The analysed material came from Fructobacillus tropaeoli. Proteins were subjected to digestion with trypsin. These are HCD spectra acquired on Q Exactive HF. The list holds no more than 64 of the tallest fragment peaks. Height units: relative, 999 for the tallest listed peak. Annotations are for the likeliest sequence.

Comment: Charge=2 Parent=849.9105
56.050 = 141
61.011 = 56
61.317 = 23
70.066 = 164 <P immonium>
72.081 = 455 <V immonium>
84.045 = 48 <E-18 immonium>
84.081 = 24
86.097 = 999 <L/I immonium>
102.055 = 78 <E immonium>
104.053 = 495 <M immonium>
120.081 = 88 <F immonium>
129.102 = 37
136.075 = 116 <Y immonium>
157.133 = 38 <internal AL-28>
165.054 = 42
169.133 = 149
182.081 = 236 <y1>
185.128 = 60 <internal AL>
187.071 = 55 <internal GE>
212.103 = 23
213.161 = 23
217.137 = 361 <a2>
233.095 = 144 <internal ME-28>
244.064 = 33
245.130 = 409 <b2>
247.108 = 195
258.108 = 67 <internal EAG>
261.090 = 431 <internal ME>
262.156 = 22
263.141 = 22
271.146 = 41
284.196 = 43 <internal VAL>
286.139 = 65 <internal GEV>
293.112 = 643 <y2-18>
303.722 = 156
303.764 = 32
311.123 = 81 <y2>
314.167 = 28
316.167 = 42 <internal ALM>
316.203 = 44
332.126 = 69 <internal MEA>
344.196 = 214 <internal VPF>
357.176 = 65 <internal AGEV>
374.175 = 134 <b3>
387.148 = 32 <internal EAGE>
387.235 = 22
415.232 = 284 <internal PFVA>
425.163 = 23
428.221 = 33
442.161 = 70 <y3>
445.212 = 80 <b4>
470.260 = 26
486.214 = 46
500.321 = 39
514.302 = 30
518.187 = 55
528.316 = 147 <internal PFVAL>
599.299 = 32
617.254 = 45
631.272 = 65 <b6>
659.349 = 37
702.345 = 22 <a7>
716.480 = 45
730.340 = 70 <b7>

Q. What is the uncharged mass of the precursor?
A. 1697.806 Da = 2 × (m/z − 1.00728).

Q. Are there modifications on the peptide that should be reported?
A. No, none to report.

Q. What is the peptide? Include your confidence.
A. IMEAGEVPFVALMEY
Est. probability: 99%

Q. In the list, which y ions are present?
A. y1, y2 and y3.

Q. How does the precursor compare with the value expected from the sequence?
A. That is an error of +1.2 ppm, since the calculated m/z is 849.9095.

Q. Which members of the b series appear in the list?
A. b2, b3, b4, b6 and b7.